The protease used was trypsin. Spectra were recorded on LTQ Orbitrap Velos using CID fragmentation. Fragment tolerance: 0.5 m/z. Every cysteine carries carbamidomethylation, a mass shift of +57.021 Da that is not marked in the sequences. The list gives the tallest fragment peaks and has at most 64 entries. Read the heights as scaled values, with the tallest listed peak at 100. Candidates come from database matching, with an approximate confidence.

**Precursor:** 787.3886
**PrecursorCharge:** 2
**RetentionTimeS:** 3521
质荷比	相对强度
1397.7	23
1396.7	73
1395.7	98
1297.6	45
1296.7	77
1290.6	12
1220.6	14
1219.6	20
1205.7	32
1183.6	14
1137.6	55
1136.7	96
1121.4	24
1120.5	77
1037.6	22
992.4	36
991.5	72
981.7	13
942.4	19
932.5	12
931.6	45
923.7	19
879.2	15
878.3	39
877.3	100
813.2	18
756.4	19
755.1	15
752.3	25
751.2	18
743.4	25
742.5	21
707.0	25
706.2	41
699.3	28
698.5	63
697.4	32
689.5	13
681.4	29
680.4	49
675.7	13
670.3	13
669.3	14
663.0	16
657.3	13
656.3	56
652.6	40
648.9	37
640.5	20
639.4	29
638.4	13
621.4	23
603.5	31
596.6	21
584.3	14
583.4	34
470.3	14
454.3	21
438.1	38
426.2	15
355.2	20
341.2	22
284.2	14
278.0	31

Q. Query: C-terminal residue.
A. Cysteine (C)

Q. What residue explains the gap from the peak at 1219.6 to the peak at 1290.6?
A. The separation is 71.0, consistent with alanine (A) at residue mass 71.0.

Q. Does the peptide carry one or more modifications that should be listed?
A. Negative.

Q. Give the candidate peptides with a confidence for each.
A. VIAAVENPKDVCVC
Match probability: 99%

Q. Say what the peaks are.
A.
877.3 y7
1395.7 b13
1136.7 b11
1296.7 b12
1120.5 y9
1396.7 b13 isotope
991.5 y8
698.5 b13(2+)
1137.6 b11 isotope
680.4 b7-NH3
1297.6 b12 isotope
878.3 y7 isotope
438.1 y3
648.9 b12(2+)
992.4 y8 isotope
583.4 b6
697.4 b7
278.0 y2
1121.4 y9 isotope
1037.6 b10
454.3 b5
1219.6 y10
355.2 b4
284.2 b3
1220.6 y10 isotope
584.3 b6 isotope
1290.6 y11

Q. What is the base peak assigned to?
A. It is y7 at m/z 877.3: the last 7 residues (PKDVCVC), charge 1+.

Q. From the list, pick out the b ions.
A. b3, b4, b5, b6, b7, b10, b11, b12 and b13.